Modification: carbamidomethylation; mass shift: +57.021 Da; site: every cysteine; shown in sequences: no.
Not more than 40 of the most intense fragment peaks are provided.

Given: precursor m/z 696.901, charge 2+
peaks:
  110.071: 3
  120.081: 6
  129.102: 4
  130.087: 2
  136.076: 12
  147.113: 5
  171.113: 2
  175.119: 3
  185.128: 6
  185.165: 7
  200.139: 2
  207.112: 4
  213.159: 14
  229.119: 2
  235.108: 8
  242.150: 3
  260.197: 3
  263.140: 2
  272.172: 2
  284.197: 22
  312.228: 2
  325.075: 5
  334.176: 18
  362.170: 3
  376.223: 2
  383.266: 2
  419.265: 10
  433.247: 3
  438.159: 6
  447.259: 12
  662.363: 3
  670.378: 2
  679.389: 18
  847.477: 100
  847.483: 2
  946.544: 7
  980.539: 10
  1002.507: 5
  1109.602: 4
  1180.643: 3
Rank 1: LVAYVPAPPVNPR
Certainty: very high
Chemical formula: C66H105N17O16
Share of listed intensity explained: 76%
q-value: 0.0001
Species: Danio rerio
Precursor neutral mass: 1391.787 Da
Assigned peaks: 136.076 = Y immonium, 171.113 = int(VA), 175.119 = y(1), 185.165 = a(2), 207.112 = int(AY-CO), 213.159 = b(2), 235.108 = int(AY), 263.140 = int(YV), 272.172 = y(2), 284.197 = b(3), 334.176 = int(VAY), 419.265 = a(4), 447.259 = b(4), 662.363 = y(6)-NH3, 679.389 = y(6), 847.477 = y(8), 946.544 = y(9), 1109.602 = y(10), 1180.643 = y(11)

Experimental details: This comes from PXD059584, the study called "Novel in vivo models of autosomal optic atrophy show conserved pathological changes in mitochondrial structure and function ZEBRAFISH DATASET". Organism: Danio rerio. Experimental condition: material: larval heads. Digestion enzyme: trypsin. For these measurements the instrument was Q Exactive. Charge deconvolution was applied to those fragments whose charge was readable.